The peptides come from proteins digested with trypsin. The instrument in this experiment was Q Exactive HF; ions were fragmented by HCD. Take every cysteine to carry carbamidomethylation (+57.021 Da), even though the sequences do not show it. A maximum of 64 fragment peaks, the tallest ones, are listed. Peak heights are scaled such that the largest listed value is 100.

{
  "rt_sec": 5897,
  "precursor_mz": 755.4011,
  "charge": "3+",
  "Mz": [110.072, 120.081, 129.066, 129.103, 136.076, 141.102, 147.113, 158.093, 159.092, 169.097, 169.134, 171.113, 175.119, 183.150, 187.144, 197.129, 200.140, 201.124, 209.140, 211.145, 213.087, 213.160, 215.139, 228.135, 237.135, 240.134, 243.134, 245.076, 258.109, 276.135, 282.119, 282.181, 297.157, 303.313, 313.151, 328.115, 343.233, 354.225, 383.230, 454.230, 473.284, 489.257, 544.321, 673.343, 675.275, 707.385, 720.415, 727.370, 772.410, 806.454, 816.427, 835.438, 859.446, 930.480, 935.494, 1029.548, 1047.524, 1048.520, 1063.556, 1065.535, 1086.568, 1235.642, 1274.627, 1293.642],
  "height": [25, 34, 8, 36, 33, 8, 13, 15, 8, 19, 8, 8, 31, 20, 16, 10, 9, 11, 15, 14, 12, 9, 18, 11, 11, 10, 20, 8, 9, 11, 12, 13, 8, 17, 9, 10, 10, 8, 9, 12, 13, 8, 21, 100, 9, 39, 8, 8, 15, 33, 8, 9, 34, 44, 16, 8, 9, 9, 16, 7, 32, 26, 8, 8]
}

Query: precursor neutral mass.
Neutral mass = 3 × (m/z − 1.00728) = 2263.181 Da.

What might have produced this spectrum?
  GRPAPLQDETLGVASVPSQWR	99%

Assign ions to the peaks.
158.09 (y1-NH3+), 159.09 (imm(W)), 175.12 (y1+), 228.14 (int. GVA), 282.18 (int. APL), 313.15 (int. PSQ), 454.23 (int. PLQD), 489.26 (y3+), 673.34 (y5+), 720.42 (b7+), 772.41 (y6+), 835.44 (b8+), 859.45 (y7+), 930.48 (y8+), 1029.55 (y9+), 1047.52 (b10-H2O+), 1048.52 (b10-H2O+ isotope), 1065.54 (b10+), 1086.57 (y10+), 1235.64 (b12+)

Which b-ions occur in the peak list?
b7, b8, b10 and b12.

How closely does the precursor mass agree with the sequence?
Theoretical m/z 755.3976; mass error +4.7 ppm.

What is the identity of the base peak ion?
m/z 673.343 corresponds to y5+, i.e. the last 5 residues (PSQWR), charge 1+.

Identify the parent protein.
Cytoplasmic dynein 2 intermediate chain 2 (Dync2i2, Q5U4F6), residues 33 to 53.